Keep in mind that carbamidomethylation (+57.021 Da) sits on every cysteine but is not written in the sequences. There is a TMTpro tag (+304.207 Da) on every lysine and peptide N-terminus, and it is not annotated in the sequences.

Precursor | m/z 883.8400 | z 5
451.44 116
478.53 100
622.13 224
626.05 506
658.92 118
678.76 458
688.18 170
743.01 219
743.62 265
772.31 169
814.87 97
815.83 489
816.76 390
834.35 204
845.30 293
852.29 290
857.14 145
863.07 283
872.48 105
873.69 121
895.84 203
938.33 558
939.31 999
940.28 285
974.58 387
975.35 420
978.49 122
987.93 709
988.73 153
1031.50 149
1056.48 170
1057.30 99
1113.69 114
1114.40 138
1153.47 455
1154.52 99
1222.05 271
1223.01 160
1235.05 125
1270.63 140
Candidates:
1. KNDEFIEFNEVSEDYASCSDMDLLNPHRK [high, 99%]
Mods: only the fixed ones; Elemental formula: C173[13C]21H299N43[15N]6O63S2; Precursor error: -0.7 ppm; Explained intensity: 43%; Source protein: Centrosomal protein of 44 kDa (CEP44, Q9C0F1); Precursor neutral mass: 4414.164 Da; Order not shown by the fragments: K1-F5, E7-N9, E10-V11, S12-E13, S17-L24, N25-R28
Annotated peaks:
939.31 → y13(2+)
987.93 → b11(2+)
678.76 → b6(2+)
1153.47 → b14(2+)
974.58 → y14(2+)
1222.05 → y18(2+)
622.13 → b5(2+)
743.01 → b7(2+) or y16(3+)
1056.48 → y15(2+)
1235.05 → b15(2+)
873.69 → b9(2+)
451.44 → y1
1113.69 → y16(2+)
478.53 → y5(2+)
814.87 → y18(3+)

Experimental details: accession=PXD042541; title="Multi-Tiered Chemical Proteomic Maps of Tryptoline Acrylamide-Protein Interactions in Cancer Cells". Organism of origin: Homo sapiens. Sample details: strain: Ramos; material: cells. The peptides come from proteins digested with trypsin. Fragmentation | CID. Low-resolution MS/MS; allow 0.5 m/z on fragment masses.